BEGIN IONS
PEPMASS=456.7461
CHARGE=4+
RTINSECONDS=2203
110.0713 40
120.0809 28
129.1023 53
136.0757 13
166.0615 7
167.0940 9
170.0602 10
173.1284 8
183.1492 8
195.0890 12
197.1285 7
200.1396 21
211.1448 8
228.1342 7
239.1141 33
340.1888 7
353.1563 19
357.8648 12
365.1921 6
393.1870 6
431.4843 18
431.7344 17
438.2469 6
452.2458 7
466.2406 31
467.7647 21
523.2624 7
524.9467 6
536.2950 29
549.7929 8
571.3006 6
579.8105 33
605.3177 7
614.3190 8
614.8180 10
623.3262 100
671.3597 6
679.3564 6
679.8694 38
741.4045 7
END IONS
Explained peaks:
- 110.0713: H immonium
- 120.0809: F immonium
- 200.1396: internal NL-CO
- 228.1342: internal NL
- 239.1141: b2
- 353.1563: b3
- 357.8648: y10(3+)
- 365.1921: internal HNL
- 431.4843: y16(4+)
- 431.7344: y16(4+)+i
- 438.2469: a4
- 452.2458: parent-H2O(4+)
- 466.2406: b4
- 467.7647: y9(2+)
- 523.2624: y5
- 536.2950: y10(2+)
- 571.3006: y11-NH3(2+)
- 579.8105: y11(2+)
- 614.3190: y12-H2O(2+)
- 614.8180: y12-NH3(2+)
- 623.3262: y12(2+)
- 671.3597: b13-NH3(2+)
- 679.3564: y7
- 679.8694: b13(2+)
Putative peptide: THNLLSSHVRGVGSRGF
Conf.: 99%
PTMs: none; Molecular formula: C78H126N28O23; Precursor error: +0.1 ppm; Source protein: Multifunctional methyltransferase subunit TRM112-like protein (TRMT112, Q9UI30); Protein's organism: Homo sapiens; Precursor neutral mass: 1822.955 Da

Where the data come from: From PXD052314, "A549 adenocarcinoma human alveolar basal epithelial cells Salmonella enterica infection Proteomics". The study's record names Escherichia coli and Homo sapiens. The study asks whether proteasome-derived peptides act as antimicrobial defense peptides and how proteasome composition changes during bacterial infection. A549 lung epithelial cells were infected with Salmonella enterica for 1 or 4 hours in triplicate and analysed by whole-cell shotgun proteomics, peptidomics of proteasome-derived peptides (MAPP) and proteasome pull-down proteomics. The sample: strain: A549; material: cells. Digestion enzyme: none used. Measured on Orbitrap Exploris 480 (HCD).